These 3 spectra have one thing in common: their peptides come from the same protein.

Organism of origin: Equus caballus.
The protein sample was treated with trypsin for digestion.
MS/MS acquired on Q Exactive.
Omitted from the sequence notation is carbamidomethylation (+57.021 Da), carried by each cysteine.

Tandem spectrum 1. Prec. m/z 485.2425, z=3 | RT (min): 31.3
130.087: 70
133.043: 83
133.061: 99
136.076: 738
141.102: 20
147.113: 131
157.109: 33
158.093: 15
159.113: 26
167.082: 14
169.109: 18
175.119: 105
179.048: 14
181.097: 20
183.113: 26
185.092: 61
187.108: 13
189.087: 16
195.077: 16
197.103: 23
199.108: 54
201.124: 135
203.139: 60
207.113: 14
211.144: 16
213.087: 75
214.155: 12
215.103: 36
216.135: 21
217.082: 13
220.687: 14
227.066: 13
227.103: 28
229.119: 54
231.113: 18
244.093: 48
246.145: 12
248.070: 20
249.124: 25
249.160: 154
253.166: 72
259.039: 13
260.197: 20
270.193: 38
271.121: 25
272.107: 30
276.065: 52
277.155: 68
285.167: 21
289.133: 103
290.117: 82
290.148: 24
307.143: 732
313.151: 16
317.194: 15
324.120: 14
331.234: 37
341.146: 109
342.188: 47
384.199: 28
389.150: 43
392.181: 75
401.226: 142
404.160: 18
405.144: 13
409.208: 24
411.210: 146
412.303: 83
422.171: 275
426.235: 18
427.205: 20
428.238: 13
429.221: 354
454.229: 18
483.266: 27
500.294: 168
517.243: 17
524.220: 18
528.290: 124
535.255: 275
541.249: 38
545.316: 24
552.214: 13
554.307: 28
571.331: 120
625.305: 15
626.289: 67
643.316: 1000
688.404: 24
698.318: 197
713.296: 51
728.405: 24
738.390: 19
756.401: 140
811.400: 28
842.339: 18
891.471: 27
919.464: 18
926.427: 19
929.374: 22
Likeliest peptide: RGAGSVDLYLDCK
Confidence in the match: 99%
Annotation: y1-NH3+ 130.087, imm C(cam) 133.043, imm Y 136.076, y1+ 147.113, SV-CO internal 159.113, SV internal 187.108, b2-NH3+ 197.103, DL-CO internal 201.124, VD internal 215.103, DL internal 229.119, DC-CO internal 248.070, LY-CO internal 249.160, DC internal 276.065, LY internal 277.155, b3+ 285.167, y2-H2O+ 289.133, y2-NH3+ 290.117, y2+ 307.143, y5-NH3++ 341.146, b4+ 342.188, LDC internal 389.150, DLY internal 392.181, a5+ 401.226, y3-H2O+ 404.160, y3-NH3+ 405.144, b5-H2O+ 411.210, y3+ 422.171, b5+ 429.221, a6+ 500.294, y4-H2O+ 517.243, b6+ 528.290, y4+ 535.255, YLDC internal 552.214, b7-H2O+ 625.305, b7-NH3+ 626.289, b7+ 643.316, y5+ 698.318, a8+ 728.405, b8-H2O+ 738.390, b8+ 756.401, y6+ 811.400, a9+ 891.471, b9+ 919.464, y7+ 926.427

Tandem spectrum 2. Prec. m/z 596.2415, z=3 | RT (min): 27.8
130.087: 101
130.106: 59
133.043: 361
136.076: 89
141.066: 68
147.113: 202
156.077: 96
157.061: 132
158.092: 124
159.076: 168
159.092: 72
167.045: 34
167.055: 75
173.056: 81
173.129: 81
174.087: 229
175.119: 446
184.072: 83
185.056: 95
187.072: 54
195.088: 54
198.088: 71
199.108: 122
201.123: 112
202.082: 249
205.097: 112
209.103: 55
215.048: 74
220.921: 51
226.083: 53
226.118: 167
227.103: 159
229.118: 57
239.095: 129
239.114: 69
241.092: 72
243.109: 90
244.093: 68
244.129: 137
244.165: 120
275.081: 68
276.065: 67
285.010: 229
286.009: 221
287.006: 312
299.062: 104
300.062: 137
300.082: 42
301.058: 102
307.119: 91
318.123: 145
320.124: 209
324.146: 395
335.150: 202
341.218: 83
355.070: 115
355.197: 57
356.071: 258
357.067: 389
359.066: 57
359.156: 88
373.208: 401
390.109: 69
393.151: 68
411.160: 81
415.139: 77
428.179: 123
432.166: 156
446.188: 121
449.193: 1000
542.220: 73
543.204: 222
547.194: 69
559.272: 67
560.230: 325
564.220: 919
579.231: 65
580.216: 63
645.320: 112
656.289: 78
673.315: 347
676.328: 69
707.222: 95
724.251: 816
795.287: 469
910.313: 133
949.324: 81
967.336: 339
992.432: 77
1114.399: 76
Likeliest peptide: NSDKDIFGDACDNCR
Confidence in the match: 99%
Annotation: imm C(cam) 133.043, y1-NH3+ 158.092, DA-CO internal 159.076, GD internal 173.056, a2+ 174.087, y1+ 175.119, b2-H2O+ 184.072, b2-NH3+ 185.056, DA internal 187.072, DI-CO internal 201.123, b2+ 202.082, FG internal 205.097, DI internal 229.118, GDA internal 244.093, DK internal 244.129, NC internal 275.081, CD internal 276.065, b3-NH3+ 300.082, y2-NH3+ 318.123, FGD internal 320.124, y2+ 335.150, DKD internal 359.156, CDN internal 390.109, b4-NH3+ 428.179, y3-NH3+ 432.166, SDKD internal 446.188, y3+ 449.193, b5-H2O+ 542.220, b5-NH3+ 543.204, y4-NH3+ 547.194, b5+ 560.230, y4+ 564.220, a6+ 645.320, b6-NH3+ 656.289, b6+ 673.315, y5-NH3+ 707.222, y5+ 724.251, y6+ 795.287, y7+ 910.313, y8-H2O+ 949.324, y8+ 967.336, b9+ 992.432, y9+ 1114.399

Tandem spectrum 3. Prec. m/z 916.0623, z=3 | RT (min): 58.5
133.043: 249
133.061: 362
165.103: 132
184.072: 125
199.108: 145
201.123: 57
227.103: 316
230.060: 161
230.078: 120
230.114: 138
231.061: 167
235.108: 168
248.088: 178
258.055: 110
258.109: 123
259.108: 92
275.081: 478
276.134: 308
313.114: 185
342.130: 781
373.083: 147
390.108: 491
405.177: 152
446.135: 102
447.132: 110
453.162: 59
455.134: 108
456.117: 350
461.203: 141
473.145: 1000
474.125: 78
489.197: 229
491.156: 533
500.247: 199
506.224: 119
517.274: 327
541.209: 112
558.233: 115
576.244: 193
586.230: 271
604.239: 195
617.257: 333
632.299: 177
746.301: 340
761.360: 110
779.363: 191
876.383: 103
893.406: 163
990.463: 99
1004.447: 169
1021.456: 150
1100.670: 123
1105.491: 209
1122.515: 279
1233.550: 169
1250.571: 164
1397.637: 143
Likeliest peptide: CNDTIPEDFQEFQTQNFDRLDN
Confidence in the match: 99%
Annotation: a1+ 133.043, y1+ 133.061, PE-CO internal 199.108, PE internal 227.103, y2-H2O+ 230.078, QT internal 230.114, y2-NH3+ 231.061, y2+ 248.088, b2-NH3+ 258.055, QE internal 258.109, b2+ 275.081, FQ internal 276.134, PED internal 342.130, b3-NH3+ 373.083, b3+ 390.108, FQE internal 405.177, b4-H2O+ 473.145, b4-NH3+ 474.125, PEDF internal 489.197, b4+ 491.156, y4-NH3+ 500.247, EFQT internal 506.224, y4+ 517.274, a5+ 576.244, b5-H2O+ 586.230, b5+ 604.239, PEDFQ internal 617.257, y5+ 632.299, PEDFQE internal 746.301, y6-H2O+ 761.360, y6+ 779.363, y7-NH3+ 876.383, y7+ 893.406, y8-NH3+ 1004.447, y8+ 1021.456, y9-NH3+ 1105.491, y9+ 1122.515, y10-NH3+ 1233.550, y10+ 1250.571, y11+ 1397.637

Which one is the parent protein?
Thrombospondin-4 (THBS4, F7E0P3).

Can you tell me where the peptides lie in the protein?
RGAGSVDLYLDCK (136-148), NSDKDIFGDACDNCR (533-547), CNDTIPEDFQEFQTQNFDRLDN (940-961).

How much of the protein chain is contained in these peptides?
That is 50 of 961 residues, so 5%.